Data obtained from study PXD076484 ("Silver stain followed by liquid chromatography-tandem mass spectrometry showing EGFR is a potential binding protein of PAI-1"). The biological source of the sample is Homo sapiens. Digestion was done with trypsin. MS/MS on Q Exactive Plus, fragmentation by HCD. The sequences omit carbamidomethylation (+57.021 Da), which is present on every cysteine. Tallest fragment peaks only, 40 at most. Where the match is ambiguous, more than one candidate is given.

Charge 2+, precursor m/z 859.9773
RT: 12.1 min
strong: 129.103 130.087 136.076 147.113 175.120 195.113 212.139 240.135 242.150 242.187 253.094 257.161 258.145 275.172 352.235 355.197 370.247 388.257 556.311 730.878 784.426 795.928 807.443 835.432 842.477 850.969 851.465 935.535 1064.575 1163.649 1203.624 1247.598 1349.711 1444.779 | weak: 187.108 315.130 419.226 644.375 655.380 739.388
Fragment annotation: y1 (147.113), y2 (275.172), y3 (388.257), y5 (644.375), y6 (807.443), y7 (935.535), y8 (1064.575), y9 (1163.649), y11 (1349.711), y12^2 (739.388), y13^2 (795.928), b2 (242.187), b3 (370.247), b5 (556.311), b6 (655.380), b7 (784.426), b12 (1444.779), y1-H2O (129.103), y1-NH3 (130.087), y2-H2O (257.161), y2-NH3 (258.145), y12-NH3^2 (730.878), b3-H2O (352.235), p-H2O^2 (850.969), p-NH3^2 (851.465), internal LQ (242.150), internal QGE (315.130), imm. Y (136.076)
Candidate: KLQGEVEKYQQLQK - high
Modifications: none; Theoretical neutral mass: 1717.9363 Da; Share of listed intensity explained: 78%; Bonds covered: 11 of 13; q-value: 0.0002; Protein: Prefoldin subunit 6 (PFDN6, O15212); Location: 8-21; Order taken from the database: G4-E5